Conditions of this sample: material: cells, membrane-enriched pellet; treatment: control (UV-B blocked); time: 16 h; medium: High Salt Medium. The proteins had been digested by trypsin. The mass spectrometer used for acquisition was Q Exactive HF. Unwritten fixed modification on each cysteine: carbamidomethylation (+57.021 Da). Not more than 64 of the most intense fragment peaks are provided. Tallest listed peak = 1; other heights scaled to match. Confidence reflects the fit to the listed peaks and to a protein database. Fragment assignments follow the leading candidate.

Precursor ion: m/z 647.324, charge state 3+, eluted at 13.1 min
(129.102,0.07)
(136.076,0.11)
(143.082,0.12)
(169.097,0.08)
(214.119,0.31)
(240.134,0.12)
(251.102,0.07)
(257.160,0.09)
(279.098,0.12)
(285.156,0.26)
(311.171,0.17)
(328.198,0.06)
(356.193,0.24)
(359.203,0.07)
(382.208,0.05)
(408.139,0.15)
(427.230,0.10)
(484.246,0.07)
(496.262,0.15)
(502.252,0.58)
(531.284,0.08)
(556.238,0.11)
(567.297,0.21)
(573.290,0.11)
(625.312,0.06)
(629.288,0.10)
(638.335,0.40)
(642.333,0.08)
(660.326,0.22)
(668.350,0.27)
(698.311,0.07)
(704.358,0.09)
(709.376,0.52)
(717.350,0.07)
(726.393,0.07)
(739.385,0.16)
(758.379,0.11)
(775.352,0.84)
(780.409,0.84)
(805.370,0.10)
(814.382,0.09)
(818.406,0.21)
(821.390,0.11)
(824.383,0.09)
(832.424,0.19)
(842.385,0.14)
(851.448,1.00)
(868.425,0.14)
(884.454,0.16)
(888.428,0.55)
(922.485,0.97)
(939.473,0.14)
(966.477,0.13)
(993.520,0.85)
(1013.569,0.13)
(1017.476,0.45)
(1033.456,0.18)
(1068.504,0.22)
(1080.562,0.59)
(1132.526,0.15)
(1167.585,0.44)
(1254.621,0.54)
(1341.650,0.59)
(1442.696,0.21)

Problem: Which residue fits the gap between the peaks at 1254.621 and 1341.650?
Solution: Gap: 87.029 | Match: serine (S) | Residue mass: 87.032

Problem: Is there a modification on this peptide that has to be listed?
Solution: No modification to report.

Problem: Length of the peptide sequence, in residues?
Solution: 23 residues in total.

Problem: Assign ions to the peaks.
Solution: y3 +SPR 359.20 | y4 +H 496.26 | y5 +A 567.30 | y6 +A 638.34 | y7 +A 709.38 | y8 +A 780.41 | y9 +A 851.45 | y10 +A 922.49 | y11 +A 993.52 | y12 +S 1080.56 | y13 +S 1167.59 | y14 +S 1254.62 | y15 +S 1341.65 | y16 +T 1442.70 | b2 +AA 143.08 | b3 +A 214.12 | b4 +A 285.16 | b5 +A 356.19 | b6 +A 427.23 | a4 257.16 | a5 328.20

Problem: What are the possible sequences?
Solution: AAAAAAATSSSSAAAAAAAHSPR
How sure: firm, 99%

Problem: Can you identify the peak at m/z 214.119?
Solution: The peak at m/z 214.119 comes from b3, that is, the first 3 residues (AAA), charge 1+.